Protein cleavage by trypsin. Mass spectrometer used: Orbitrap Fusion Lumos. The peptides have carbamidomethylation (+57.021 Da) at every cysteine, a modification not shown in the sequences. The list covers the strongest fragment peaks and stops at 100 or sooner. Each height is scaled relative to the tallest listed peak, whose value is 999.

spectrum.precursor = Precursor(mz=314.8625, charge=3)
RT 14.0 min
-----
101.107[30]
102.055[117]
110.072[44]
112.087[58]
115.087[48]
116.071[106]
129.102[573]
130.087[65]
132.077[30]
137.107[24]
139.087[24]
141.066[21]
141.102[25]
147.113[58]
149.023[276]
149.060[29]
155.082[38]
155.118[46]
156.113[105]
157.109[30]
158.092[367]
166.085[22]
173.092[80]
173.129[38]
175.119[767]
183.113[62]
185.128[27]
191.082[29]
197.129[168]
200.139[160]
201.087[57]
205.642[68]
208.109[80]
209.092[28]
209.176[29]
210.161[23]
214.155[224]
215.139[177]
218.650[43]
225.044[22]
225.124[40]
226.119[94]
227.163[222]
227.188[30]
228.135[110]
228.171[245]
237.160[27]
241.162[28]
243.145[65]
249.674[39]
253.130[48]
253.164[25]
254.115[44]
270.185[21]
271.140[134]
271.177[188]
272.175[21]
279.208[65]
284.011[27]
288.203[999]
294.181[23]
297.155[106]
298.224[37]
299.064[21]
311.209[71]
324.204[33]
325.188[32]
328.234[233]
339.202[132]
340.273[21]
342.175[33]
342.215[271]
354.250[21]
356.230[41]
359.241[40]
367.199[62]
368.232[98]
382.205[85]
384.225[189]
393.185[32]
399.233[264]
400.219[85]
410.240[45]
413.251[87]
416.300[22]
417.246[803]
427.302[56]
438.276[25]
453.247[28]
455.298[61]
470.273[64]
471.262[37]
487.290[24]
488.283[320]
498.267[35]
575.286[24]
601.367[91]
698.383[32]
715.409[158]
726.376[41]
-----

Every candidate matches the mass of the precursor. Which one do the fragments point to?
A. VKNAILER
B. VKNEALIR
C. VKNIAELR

C.

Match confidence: high, 98%
Fragment assignments: 101.107 imm K, 102.055 imm E, 112.087 imm R-NH3, 157.109 y1-H2O, 158.092 y1-NH3, 173.092 internal-AE-CO, 175.119 y1, 185.128 internal-IA, 200.139 internal-NI-CO, 201.087 internal-AE, 210.161 b2-H2O, 228.135 internal-NI, 228.171 b2, 243.145 internal-KN, 271.177 y2-NH3, 288.203 y2, 324.204 b3-H2O, 325.188 b3-NH3, 342.215 b3, 356.230 internal-KNI, 399.233 y3-H2O, 400.219 y3-NH3, 413.251 y7-H2O^2, 417.246 y3, 427.302 a4, 438.276 b4-NH3, 455.298 b4, 470.273 y4-H2O, 488.283 y4, 601.367 y5, 698.383 y6-NH3, 715.409 y6